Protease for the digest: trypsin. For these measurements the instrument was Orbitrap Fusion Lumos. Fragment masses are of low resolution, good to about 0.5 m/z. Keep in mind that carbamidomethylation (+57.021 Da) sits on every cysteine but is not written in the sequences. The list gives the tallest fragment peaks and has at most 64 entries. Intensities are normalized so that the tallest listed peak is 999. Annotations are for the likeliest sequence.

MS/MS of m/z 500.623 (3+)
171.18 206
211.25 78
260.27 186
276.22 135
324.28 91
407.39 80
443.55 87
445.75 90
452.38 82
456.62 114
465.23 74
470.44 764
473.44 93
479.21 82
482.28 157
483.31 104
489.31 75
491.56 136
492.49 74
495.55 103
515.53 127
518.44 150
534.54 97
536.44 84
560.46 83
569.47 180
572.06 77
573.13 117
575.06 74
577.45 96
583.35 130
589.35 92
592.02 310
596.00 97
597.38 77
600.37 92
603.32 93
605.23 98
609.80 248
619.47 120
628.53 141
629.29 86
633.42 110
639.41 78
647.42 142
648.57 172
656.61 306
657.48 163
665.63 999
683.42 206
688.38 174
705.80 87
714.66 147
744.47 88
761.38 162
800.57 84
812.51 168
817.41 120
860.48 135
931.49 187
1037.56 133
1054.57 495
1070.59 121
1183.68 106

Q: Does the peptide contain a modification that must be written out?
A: Negative.

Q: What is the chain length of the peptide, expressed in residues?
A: Its length is 14 residues.

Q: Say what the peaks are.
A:
260.27  y2
470.44  y4
569.47  y5
683.42  y6
812.51  y7
1054.57  y10
592.02  y11^2
665.63  y12^2
171.18  b2
560.46  b6
688.38  b7
817.41  b8
931.49  b9
452.38  y4-18
1037.56  y10-17
656.61  y12-18^2

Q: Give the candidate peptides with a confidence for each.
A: AVFKGGQENVPILK (confidence 0.99)